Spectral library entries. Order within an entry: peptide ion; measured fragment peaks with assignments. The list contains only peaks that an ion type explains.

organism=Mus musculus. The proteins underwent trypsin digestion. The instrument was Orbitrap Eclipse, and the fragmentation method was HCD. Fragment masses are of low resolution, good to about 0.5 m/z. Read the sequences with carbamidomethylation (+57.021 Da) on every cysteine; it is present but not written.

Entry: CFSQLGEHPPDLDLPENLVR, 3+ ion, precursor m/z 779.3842
274.15 = 145 (y2)
280.14 = 1000 (a2)
308.20 = 378 (b2)
364.42 = 177 (y6++)
387.22 = 184 (y3)
395.13 = 235 (b3)
480.46 = 207 (b8++)
689.42 = 564 (y12++)
727.41 = 464 (y6)
728.42 = 209 (y6 iso1)
773.56 = 549 (p-H2O+++)
840.46 = 268 (y7)
850.93 = 361 (y15++)
907.45 = 531 (y16++)
941.34 = 198 (b8-H2O)
955.56 = 173 (y8)
959.49 = 167 (b8)
971.98 = 318 (y17++)
1015.03 = 931 (y18++)
1068.51 = 194 (y9)
1069.36 = 167 (y9 iso1)
Posterior probability: 0.99

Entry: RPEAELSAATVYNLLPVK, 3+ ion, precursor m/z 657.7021
343.29 = 890 (y3)
383.16 = 240 (b3)
427.86 = 248 (b8++)
456.28 = 272 (y4)
513.78 = 262 (b10++)
554.42 = 347 (b11-H2O++)
559.51 = 189 (y10++)
569.44 = 213 (y5)
583.32 = 168 (b5)
651.85 = 618 (p-H2O+++)
683.45 = 200 (y6)
696.32 = 261 (b6)
783.34 = 322 (b7)
784.42 = 209 (b7 iso1)
846.52 = 1000 (y7)
847.57 = 281 (y7 iso1)
854.66 = 501 (b16-H2O++)
925.57 = 261 (b9)
945.62 = 262 (y8)
1026.58 = 280 (b10)
1046.65 = 241 (y9)
Posterior probability: 0.99